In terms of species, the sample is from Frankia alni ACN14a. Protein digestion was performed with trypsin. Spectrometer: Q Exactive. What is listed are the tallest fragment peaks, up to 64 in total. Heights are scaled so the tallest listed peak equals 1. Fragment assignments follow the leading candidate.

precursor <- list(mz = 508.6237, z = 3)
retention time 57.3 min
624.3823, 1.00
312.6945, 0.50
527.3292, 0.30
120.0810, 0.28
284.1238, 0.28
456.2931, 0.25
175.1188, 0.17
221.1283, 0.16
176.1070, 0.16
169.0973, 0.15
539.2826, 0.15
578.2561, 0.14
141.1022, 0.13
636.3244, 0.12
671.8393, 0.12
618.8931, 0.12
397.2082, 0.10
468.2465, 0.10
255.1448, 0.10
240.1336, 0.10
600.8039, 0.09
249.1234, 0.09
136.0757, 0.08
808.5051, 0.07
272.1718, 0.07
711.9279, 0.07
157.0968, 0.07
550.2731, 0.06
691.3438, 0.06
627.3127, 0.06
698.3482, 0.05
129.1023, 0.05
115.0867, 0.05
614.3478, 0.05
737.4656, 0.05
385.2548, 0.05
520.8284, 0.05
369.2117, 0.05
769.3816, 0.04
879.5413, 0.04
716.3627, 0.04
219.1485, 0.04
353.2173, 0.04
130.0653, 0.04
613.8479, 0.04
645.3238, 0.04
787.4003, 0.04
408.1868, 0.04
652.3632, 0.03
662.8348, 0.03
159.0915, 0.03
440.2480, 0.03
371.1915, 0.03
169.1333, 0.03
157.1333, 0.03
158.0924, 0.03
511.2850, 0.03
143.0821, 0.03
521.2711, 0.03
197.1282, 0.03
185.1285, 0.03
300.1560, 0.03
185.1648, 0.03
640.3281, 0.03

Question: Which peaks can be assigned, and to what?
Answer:
y_6 624.3823
y_6²⁺ 312.6945
y_5 527.3292
immonium F 120.0810
int(PAD) 284.1238
y_4 456.2931
y_1 175.1188
a_2 221.1283
int(PA) 169.0973
int(PADLAA) 539.2826
int(PA-CO) 141.1022
int(PADL) 397.2082
int(PADLA) 468.2465
y_2-NH3 255.1448
int(PAA) 240.1336
b_2 249.1234
y_8 808.5051
y_2 272.1718
b_6-H2O 627.3127
b_7-H2O 698.3482
int(AA-CO) 115.0867
y_7 737.4656
y_3 385.2548
b_8-H2O 769.3816
y_9 879.5413
b_7 716.3627
int(AALP) 353.2173
b_6 645.3238
b_8 787.4003
int(ADLA) 371.1915
int(LA-CO) 157.1333
y_1-NH3 158.0924
int(AA) 143.0821
int(LA) 185.1285
int(ADL) 300.1560

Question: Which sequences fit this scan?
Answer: FTPADLAALPAALPR (confidence 99%)

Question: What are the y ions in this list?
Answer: y1, y2, y3, y4, y5, y6, y7, y8 and y9.